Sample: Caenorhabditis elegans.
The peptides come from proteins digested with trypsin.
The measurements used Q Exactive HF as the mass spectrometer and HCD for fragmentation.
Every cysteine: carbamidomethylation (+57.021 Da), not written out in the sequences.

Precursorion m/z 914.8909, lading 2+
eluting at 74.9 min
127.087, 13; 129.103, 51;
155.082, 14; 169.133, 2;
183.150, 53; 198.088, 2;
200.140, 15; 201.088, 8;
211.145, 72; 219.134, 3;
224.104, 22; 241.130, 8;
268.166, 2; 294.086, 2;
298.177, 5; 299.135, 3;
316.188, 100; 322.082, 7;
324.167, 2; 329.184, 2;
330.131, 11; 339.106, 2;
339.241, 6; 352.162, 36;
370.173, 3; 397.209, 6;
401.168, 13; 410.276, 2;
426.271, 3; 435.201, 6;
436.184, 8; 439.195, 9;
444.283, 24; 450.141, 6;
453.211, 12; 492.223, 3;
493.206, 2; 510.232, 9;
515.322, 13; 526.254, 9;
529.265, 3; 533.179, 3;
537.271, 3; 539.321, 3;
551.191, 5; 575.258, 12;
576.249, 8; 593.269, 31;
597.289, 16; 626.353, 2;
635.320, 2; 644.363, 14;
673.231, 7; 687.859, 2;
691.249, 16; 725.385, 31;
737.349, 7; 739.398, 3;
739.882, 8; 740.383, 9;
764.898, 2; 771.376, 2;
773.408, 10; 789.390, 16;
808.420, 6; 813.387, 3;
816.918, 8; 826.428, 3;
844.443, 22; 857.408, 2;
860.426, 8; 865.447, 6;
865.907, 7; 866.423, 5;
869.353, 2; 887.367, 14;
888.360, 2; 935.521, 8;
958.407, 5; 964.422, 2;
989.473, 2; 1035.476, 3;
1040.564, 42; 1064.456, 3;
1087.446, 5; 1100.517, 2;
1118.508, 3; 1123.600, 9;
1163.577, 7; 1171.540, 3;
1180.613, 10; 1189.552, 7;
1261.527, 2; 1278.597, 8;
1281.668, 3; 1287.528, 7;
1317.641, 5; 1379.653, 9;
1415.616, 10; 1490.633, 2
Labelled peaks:
127.087,a2
155.082,b2
183.150,int. PI-CO
200.140,int. AK
201.088,int. AE
211.145,int. PI
219.134,y2
224.104,b3-H3PO4
268.166,int. PVA
294.086,a3
298.177,y3-H2O
316.188,y3
322.082,b3
329.184,int. EAK
330.131,int. AEE
339.241,int. KPI
352.162,b4-H3PO4
397.209,int. PVAE
401.168,int. AEEA
410.276,int. AKPI
426.271,y4-H2O
444.283,y4
450.141,b4
453.211,b5-H3PO4
510.232,b6-H3PO4
515.322,y5
526.254,int. PVAEE
533.179,b5-H2O
551.191,b5
597.289,int. PVAEEA
626.353,y6-H2O
644.363,y6
691.249,b7-H3PO4
773.408,y7
813.387,b16-H3PO4++
826.428,y8-H2O
844.443,y8
865.907,parent-H3PO4++
887.367,b9-H3PO4
958.407,b10-H3PO4
1040.564,y10
1087.446,b11-H3PO4
1123.600,y11-H3PO4
1180.613,y12-H3PO4
1278.597,y12
1281.668,y13-H3PO4
1287.528,b13-H3PO4
1379.653,y13
1415.616,b14-H3PO4
Match: GPS[Phospho]QTGT[Phospho]PVAEEAKPIS, 99%
Calculated mass: 1827.7693 Da
Precursor error: -1.1 ppm
Bonds covered: 12 of 16
Stretches of unproven order: G1-P2, G6-T7, P8-V9, I16-S17